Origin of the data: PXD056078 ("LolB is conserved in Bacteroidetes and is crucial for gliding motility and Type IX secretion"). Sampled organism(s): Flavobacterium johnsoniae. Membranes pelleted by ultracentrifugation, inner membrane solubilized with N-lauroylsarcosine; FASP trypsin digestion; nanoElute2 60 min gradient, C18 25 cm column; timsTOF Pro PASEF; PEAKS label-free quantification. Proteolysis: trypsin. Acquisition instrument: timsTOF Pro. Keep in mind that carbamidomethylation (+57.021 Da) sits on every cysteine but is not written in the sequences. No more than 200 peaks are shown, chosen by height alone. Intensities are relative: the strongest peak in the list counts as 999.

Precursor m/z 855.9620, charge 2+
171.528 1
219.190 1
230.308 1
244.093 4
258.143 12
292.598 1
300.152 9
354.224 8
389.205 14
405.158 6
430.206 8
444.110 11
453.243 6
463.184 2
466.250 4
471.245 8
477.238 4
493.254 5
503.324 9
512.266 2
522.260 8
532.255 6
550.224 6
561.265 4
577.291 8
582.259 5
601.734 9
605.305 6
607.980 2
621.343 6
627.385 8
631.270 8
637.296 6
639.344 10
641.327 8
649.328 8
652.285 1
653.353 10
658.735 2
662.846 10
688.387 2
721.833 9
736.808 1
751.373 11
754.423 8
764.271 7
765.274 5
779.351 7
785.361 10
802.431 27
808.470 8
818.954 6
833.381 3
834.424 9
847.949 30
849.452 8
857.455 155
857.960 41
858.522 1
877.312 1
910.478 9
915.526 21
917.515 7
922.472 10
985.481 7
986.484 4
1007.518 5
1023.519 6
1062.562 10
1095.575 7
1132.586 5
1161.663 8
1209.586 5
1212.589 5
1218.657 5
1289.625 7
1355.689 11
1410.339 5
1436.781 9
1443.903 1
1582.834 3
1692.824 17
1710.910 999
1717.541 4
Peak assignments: 258.143 [y2-H2O]; 512.266 [b9++]; 532.255 [b5-H2O]; 605.305 [b11++]; 649.328 [b6]; 653.353 [y12++]; 688.387 [y6]; 802.431 [y7]; 915.526 [y8]; 1023.519 [b9]; 1062.562 [y9]; 1161.663 [y10]; 1209.586 [b11]; 1218.657 [y11]; 1582.834 [y14]; 1710.910 [p]
Ranking:
1. KYNSGVFLNADLIEK - 0.60
2. none of these - 0.40
Measured neutral mass: 1709.909 Da